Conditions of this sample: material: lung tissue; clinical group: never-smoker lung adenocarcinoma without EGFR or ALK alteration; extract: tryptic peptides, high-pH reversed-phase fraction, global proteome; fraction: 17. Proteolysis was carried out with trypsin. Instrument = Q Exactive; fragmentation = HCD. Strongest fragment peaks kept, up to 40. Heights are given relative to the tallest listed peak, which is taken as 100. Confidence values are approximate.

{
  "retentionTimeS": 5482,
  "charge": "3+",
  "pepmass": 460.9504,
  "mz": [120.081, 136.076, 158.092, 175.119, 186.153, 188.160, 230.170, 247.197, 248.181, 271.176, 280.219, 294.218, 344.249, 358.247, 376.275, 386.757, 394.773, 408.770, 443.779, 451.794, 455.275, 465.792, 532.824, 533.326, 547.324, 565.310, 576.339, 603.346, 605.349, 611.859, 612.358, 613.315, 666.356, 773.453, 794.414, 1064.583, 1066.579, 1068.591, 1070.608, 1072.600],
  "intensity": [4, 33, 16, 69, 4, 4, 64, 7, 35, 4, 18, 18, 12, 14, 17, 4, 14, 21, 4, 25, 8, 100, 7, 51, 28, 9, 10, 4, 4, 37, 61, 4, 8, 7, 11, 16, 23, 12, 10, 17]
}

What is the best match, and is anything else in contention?
[TMT6plex]-K[TMT6plex]QTNYLR, very high

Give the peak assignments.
{"y1": 175.119, "y4": 565.310, "y5": 666.356, "y6": 794.414, "b1++": 294.218, "b2++": 358.247, "b3++": 408.770, "b4++": 465.792, "b5++": 547.324, "y1-NH3": 158.092, "y2-NH3": 271.176, "p-NH3+++": 455.275, "Imm-Y": 136.076, "intact tag": 230.170}

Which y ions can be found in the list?
y1, y4, y5 and y6.

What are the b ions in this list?
b1, b2, b3, b4 and b5.

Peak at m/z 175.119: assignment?
The signal at m/z 175.119 corresponds to y1, namely the last residue (R), charge 1+.